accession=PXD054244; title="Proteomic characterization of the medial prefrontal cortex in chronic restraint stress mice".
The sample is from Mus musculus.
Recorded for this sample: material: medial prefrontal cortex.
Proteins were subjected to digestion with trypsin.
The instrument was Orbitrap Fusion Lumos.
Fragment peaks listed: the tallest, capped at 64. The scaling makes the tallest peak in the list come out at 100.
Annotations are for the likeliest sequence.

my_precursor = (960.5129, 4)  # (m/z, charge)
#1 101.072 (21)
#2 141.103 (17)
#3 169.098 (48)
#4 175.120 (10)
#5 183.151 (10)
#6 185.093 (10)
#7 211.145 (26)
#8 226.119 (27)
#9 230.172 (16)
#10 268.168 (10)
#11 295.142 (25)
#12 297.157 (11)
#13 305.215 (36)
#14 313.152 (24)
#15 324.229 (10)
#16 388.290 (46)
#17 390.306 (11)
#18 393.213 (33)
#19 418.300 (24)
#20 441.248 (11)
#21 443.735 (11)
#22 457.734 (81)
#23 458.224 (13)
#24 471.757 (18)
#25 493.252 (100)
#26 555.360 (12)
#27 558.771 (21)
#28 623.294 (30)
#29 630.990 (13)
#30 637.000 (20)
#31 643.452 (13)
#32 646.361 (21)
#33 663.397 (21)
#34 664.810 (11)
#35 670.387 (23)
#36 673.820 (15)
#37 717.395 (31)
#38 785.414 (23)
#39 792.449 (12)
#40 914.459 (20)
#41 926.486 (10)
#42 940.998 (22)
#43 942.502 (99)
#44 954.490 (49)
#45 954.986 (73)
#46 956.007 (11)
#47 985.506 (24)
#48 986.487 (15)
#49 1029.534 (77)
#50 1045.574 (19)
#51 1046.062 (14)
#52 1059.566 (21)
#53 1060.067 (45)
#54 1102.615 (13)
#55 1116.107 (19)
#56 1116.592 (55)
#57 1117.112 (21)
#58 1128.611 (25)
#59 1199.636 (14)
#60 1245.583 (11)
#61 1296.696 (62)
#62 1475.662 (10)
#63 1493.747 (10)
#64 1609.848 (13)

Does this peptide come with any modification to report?
Yes, it has a TMTpro tag on the N-terminus and a TMTpro tag on K11.

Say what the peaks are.
175.12 y1 +R, 646.36 y6, 717.40 y7 +A, 942.50 y9 +PQ, 471.76 y9 2+, 1029.53 y10 +S, 1128.61 y11 +V, 1199.64 y12 +A, 1296.70 y13 +P, 418.30 b1 +[TMTpro]-L, 555.36 b2 +H, 670.39 b3 +D, 785.41 b4 +D, 393.21 b4 2+, 914.46 b5 +E, 457.73 b5 2+, 985.51 b6 +A, 493.25 b6 2+, 558.77 b7 2+ +M, 1245.58 b8 +E, 623.29 b8 2+, 673.82 b9 2+ +T, 1475.66 b10 +E, 954.49 b11 2+ +K[TMTpro], 1059.57 b13 2+ +PL, 1116.11 b14 2+ +L, 441.25 y4-NH3, 664.81 b9-H2O 2+, 390.31 a1, 956.01 prec-H2O 4+, 141.10 PA-CO internal, 169.10 PA internal, 183.15 PL-CO internal, 185.09 PS internal, 211.15 PL internal, 226.12 QP internal, 268.17 PAV internal, 295.14 PSQ-H2O internal, 297.16 QPA internal, 313.15 PSQ internal, 324.23 PLL internal, 643.45 K[TMTpro]PL internal, 792.45 ETEK[TMTpro] internal, 101.07 imm. Q, 305.22 cleaved tag, 954.99 b11 2+ isotope, 1060.07 b13 2+ isotope

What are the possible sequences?
[TMTpro]-LHDDEAMETEK[TMTpro]PLLPSQPAVSPQASTPVSR, 99%

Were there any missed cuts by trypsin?
None were missed.

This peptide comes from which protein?
TP53-binding protein 1 (Tp53bp1, P70399), residues 409 to 438; number of other genes with the same peptide: 1.

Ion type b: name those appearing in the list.
b1, b2, b3, b4, b5, b6, b7, b8, b9, b10, b11, b13 and b14.

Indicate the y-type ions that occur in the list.
y1, y6, y7, y9, y10, y11, y12 and y13.